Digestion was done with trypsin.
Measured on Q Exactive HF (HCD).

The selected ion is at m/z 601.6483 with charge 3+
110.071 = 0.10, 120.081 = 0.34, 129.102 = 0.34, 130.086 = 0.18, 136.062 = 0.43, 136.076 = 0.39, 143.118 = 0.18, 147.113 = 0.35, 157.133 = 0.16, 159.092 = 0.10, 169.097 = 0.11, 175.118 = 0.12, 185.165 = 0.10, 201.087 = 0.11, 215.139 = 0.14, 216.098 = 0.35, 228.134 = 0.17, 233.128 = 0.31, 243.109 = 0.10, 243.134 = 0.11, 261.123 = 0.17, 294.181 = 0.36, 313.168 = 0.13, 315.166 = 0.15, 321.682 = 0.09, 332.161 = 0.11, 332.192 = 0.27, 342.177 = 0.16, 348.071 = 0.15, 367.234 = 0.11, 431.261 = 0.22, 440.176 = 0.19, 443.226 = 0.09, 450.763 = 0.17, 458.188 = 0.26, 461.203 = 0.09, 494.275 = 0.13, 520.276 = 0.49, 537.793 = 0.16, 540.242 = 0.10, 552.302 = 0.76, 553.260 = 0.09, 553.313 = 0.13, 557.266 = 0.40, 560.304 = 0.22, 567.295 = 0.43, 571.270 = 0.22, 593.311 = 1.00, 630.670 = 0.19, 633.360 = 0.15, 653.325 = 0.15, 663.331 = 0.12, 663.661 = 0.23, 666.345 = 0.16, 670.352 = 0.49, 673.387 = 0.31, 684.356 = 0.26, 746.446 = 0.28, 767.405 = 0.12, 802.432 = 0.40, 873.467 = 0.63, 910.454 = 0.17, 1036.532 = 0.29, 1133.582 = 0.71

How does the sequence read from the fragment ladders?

Precursor: m/z 601.6483; charge: 3+; neutral mass: 1801.923 Da.

From a start of water plus a proton (19.018), the y ions read from the C-terminal end:
y1 147.113: +128.095 = K
y3 332.192: +185.079 = a gap that may be A + N, or G + Q (this step gives no order)
y4 431.261: +99.069 = V
y5 560.304: +129.043 = E
y6 673.387: +113.083 = L/I
y7 802.432: +129.045 = E
y8 873.467: +71.035 = A
y9 1036.532: +163.065 = Y
y10 1133.582: +97.050 = P
How far from the last y ion to MH+? 669.35 = residues left unassigned

We read the b series from the N-terminus, starting from a proton (1.007):
b2 216.098: +215.091 = a gap that may be N + T, or Q + S (this step gives no order)
b3 315.166: +99.068 = V
b4 443.226: +128.060 = Q
b5 557.266: +114.040 = N
b6 670.352: +113.086 = L/I
b7 767.405: +97.053 = P

Combined: [gap 215.091]VQNLPYAELEV[gap 185.079]K. These steps give only the mass of each gap. I and L are not distinguished.

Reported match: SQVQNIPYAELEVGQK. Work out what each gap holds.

The gap of 215.091 is SQ, calculated 215.091.
The gap of 185.079 is GQ, calculated 185.080.
Whole peptide: calculated 1801.921 Da, measured 1801.923.

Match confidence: 99%
Explained peaks: [(129.102, "y1-H2O+"), (130.086, "y1-NH3+"), (136.076, "Imm-Y"), (147.113, "y1+"), (216.098, "b2+"), (315.166, "b3+"), (332.161, "int. PYA"), (332.192, "y3+"), (342.177, "int. VQN"), (431.261, "y4+"), (443.226, "b4+"), (461.203, "int. PYAE"), (540.242, "b5-NH3+"), (557.266, "b5+"), (560.304, "y5+"), (567.295, "y10++"), (653.325, "b6-NH3+"), (670.352, "b6+"), (673.387, "y6+"), (767.405, "b7+"), (802.432, "y7+"), (873.467, "y8+"), (1036.532, "y9+"), (1133.582, "y10+")]